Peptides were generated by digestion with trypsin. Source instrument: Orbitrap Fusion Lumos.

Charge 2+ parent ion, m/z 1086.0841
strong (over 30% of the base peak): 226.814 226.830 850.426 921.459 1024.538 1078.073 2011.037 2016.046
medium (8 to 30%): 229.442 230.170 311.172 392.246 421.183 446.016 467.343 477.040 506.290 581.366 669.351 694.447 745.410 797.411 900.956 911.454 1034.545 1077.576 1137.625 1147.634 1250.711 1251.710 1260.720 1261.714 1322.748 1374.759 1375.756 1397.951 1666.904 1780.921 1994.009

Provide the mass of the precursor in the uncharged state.
(m/z − 1.00728) × 2 = 2170.154 Da.

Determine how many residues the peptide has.
It has 16 residues.

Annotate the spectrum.
PVN internal = 311.172; b1 = 392.246; b2 = 506.290; b3 = 669.351; b4 = 797.411; y7 = 850.426; b5 = 911.454; y8 = 921.459; b6 = 1024.538; y9 = 1034.545; prec-NH3²⁺ = 1077.576; prec-NH3²⁺ isotope = 1078.073; b7 = 1137.625; y10 = 1147.634; b8 = 1250.711; b8 isotope = 1251.710; y11 = 1260.720; y11 isotope = 1261.714; y12 = 1374.759; y12 isotope = 1375.756

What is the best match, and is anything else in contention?
1) (tmtpro)-SNYQNLLIAPVNMFSR, probability 99%

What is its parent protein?
Polyphosphate kinase (ppk, Q6MP55), residues 522 to 537.

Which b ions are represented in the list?
b1, b2, b3, b4, b5, b6, b7 and b8.

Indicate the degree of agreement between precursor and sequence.
Calculation gives m/z 1086.0838, hence an error of +0.3 ppm.